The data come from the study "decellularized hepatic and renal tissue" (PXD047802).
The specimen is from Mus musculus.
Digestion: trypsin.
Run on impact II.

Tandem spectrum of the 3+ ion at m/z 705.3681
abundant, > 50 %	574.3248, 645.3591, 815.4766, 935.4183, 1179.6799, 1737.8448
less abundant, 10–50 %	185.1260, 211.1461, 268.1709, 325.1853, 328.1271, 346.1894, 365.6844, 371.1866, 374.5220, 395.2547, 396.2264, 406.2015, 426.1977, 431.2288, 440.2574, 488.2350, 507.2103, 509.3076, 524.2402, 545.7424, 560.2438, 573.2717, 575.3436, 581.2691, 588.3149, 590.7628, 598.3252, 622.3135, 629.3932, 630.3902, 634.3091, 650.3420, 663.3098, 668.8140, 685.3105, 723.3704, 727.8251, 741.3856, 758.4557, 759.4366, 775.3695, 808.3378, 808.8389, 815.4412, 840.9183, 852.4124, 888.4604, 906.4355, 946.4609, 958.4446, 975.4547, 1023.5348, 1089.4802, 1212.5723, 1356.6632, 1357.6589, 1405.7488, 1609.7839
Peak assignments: 574.32 y6 | 645.36 y7 | 758.46 y8 | 815.48 y9 | 1179.68 y13 | 524.24 b6 | 581.27 b7 | 935.42 b11 | 1089.48 b13 | 1356.66 b16 | 507.21 b6-NH3 | 325.19 internal GPLG | 509.31 internal PLGIAG
Possible sequences:
1. GPP(ox)GAQGPP(ox)GSPGPLGIAGLTGAR (confidence 35%)